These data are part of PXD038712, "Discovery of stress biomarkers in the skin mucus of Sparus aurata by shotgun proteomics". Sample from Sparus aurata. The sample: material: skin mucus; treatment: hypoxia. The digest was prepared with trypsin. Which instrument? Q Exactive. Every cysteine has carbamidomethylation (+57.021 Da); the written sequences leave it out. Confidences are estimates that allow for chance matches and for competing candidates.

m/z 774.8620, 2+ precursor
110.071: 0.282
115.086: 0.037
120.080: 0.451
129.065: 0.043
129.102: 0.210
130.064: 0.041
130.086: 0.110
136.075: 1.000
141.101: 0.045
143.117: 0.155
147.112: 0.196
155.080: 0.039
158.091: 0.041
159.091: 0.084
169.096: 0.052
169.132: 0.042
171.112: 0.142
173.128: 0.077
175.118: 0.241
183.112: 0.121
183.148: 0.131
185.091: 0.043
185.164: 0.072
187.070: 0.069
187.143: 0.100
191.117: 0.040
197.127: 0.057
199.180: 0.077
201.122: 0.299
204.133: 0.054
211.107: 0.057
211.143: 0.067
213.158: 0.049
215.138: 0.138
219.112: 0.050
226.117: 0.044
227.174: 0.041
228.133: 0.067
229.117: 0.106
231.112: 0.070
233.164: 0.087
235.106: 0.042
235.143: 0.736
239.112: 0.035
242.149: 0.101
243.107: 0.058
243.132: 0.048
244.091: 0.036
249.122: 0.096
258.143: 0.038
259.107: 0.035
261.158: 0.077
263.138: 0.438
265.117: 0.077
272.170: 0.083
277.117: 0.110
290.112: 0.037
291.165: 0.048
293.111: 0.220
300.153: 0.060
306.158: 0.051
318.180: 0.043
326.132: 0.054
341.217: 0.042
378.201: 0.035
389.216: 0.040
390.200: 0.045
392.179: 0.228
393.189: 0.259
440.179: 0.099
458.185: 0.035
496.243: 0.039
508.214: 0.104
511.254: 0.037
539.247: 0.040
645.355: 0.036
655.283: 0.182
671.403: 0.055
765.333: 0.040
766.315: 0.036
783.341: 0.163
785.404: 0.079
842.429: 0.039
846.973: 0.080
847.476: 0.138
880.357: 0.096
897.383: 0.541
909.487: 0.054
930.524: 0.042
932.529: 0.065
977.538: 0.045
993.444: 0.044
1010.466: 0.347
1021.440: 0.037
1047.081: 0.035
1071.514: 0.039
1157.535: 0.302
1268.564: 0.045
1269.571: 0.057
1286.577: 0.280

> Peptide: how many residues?
A total of 12 residues.

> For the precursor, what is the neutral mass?
1547.709 Da, where the mass equals 2 times (m/z − 1.00728).

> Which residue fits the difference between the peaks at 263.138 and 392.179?
Gap 129.041: glutamate (E), residue mass 129.043.

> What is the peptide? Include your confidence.
VYEFLNQFDSMR [0.99]

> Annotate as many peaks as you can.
{"Y immonium": 136.075, "a2": 235.143, "y7": 897.383, "F immonium": 120.080, "b2": 263.138, "y8": 1010.466, "y9": 1157.535, "y10": 1286.577, "y3": 393.189, "y1": 175.118, "b3": 392.179, "YE internal": 293.111, "y5": 655.283, "y6": 783.341, "EF internal": 277.117, "y4": 508.214, "YEF internal": 440.179, "y7-17": 880.357, "EF-28 internal": 249.122, "FL-28 internal": 233.164, "FL internal": 261.158, "YE-28 internal": 265.117, "LN internal": 228.133, "NQ internal": 243.107, "y10-18 M+1": 1269.571, "y2": 306.158, "EFL internal": 390.200, "y10-18": 1268.564, "y8-17": 993.444, "y1-17": 158.091, "b4": 539.247, "y6-18": 765.333, "a4": 511.254, "y6-17": 766.315, "EF-18 internal": 259.107}

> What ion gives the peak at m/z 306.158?
The annotation at m/z 306.158 is y2, which stands for the last 2 residues (MR), charge 1+.

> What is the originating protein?
26S proteasome non-ATPase regulatory subunit 3 (PSMD3, A0A671WHM3), residues 202 to 213.